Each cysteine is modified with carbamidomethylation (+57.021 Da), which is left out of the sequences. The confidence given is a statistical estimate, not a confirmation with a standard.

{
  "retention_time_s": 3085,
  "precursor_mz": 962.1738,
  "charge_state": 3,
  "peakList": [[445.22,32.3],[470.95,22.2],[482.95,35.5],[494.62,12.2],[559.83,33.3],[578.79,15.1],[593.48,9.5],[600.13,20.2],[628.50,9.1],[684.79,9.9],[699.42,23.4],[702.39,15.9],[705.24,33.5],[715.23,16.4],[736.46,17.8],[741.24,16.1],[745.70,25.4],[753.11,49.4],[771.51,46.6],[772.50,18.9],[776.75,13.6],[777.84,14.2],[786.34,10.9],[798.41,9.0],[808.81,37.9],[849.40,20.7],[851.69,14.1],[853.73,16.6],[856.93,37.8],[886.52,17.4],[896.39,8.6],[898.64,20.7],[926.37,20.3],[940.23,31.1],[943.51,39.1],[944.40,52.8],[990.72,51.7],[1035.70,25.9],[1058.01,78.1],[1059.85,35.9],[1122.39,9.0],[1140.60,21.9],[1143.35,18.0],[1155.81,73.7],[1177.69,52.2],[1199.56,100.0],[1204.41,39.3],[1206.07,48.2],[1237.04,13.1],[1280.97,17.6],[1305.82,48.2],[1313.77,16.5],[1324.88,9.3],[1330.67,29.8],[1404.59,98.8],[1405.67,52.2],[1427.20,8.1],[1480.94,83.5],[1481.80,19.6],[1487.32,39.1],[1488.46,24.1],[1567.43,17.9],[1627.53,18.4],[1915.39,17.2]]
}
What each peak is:
* 741.24 = y14++
* 771.51 = y7 or b8
* 776.75 = y15++
* 808.81 = b17++
* 886.52 = y8
* 926.37 = b10-NH3
* 943.51 = b10
* 1058.01 = y21++ or b22++
* 1155.81 = y11
* 1199.56 = b25++
* 1237.04 = y25++
* 1404.59 = b15
* 1405.67 = b15 isotope
* 1480.94 = y14
* 1481.80 = y14 isotope
Putative peptide: NKGLSTAVGDEGGFAPDLPTADAVIDLIK (confidence 90%)
Molecular formula: C127H206N32O44
Bond coverage: 8 of 28
Source protein: Enolase (eno, A0A136WDC6)
Position in protein: 197-225
Measured neutral mass: 2883.500 Da

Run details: Species listed for the study: Acetobacterium wieringae and Anaerotignum neopropionicum DSM 3847. The sample: strain: Acetobacterium wieringae strain JM + Anaerotignum neopropionicum DSM 3847; material: cell pellet; treatment: carbon monoxide with 20 mM acetate; medium: basal medium with 1 mM formate, 0.1 g/L yeast extract, 20 mM acetate, CO/N2/CO2 (50:30:20) headspace; time: day 15; extract: SDS lysate, in-gel trypsin digest; fraction: gel slice 2. Enzymatic digestion was performed using trypsin. Spectra were acquired by CID fragmentation; the instrument was LTQ Orbitrap. MS2 resolution: low (0.5 m/z tolerance).